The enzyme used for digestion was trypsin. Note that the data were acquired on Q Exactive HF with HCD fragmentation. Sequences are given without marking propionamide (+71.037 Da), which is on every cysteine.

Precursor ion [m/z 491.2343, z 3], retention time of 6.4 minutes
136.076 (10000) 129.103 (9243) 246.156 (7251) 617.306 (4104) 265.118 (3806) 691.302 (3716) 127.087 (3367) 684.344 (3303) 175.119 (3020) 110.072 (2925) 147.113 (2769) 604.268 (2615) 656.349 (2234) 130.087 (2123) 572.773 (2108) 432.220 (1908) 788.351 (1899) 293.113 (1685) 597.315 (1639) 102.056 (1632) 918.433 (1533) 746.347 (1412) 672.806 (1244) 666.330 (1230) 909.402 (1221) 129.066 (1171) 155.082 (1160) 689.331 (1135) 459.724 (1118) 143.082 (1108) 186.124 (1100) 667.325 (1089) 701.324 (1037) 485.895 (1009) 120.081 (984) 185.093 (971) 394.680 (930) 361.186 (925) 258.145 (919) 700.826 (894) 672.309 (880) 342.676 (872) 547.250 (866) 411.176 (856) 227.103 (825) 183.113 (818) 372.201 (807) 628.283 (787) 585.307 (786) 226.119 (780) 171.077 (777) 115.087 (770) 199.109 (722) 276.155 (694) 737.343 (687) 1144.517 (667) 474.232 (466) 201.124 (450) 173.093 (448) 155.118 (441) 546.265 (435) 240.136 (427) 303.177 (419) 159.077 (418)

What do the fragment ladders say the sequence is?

Neutral precursor mass: 1470.681 Da, from m/z 491.2343 at charge 3+.

y fragments, read from the C-terminus, starting with one water and one proton (19.018):
y1 175.119: +156.101 = R
y2 246.156: +71.037 = A
y3 361.186: +115.030 = D
y4 432.220: +71.034 = A
y5 547.250: +115.030 = D
y6 604.268: +57.018 = G
y7 691.302: +87.034 = S
y8 788.351: +97.049 = P
Remaining mass between the last y ion and MH+: 683.34 = an unresolved gap

We read the b series from the N-terminus, starting from a proton (1.007):
b? 129.066: +128.059 = a gap, perhaps Q, or A + G
b? 372.201: +243.135 = a gap, perhaps D + K, or R + S
b? 597.315: +225.114 = a gap, perhaps P + Q
b? 684.344: +87.029 = S

Result: <gap 128.059><gap 243.135><gap 225.114>SPSGDADAR, incomplete where a mass is shown.

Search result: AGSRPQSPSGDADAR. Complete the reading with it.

AG weighs 128.059, for the gap of 128.059.
SR weighs 243.133, for the gap of 243.135.
PQ weighs 225.111, for the gap of 225.114.
Peptide mass: 1470.681 Da (calculated).

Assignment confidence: 0.99
Interpreted peaks:
246.156 → y2
265.118 → y5-H2O++
691.302 → y7
684.344 → b7
175.119 → y1
604.268 → y6
656.349 → a7
432.220 → y4
788.351 → y8
597.315 → b6
672.806 → y13++ isotope
666.330 → b7-H2O
129.066 → b2
667.325 → b7-NH3
701.324 → y14++ isotope
394.680 → y8++
361.186 → y3
700.826 → y14++
672.309 → y13++
342.676 → b7++
547.250 → y5
372.201 → b4